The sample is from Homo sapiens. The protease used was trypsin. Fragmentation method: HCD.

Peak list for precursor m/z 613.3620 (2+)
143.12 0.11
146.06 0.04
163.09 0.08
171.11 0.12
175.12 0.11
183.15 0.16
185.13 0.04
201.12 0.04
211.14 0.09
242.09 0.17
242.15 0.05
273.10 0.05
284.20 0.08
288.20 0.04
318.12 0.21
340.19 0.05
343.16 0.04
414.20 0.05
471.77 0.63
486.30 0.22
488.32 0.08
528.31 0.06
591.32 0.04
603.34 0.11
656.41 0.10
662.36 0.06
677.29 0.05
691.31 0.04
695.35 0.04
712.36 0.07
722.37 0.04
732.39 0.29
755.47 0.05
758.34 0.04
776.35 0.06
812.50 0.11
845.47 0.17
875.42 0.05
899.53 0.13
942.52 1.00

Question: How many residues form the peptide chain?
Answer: Residues: 11.

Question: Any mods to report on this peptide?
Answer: Yes. On the peptide: deamidation on N7.

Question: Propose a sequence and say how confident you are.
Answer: GIIPLEN(+0.98)LSIR
Conf.: almost certain, 99%

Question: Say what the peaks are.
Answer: a2 (143.12) | b2 (171.11) | y1 (175.12) | internal IP-CO (183.15) | internal LS (201.12) | internal IP (211.14) | b3 (284.20) | y2 (288.20) | internal PLE (340.19) | y8++ (471.77) | y4 (488.32) | y9++ (528.31) | y5 (603.34) | y6 (732.39) | y7 (845.47) | y8 (942.52)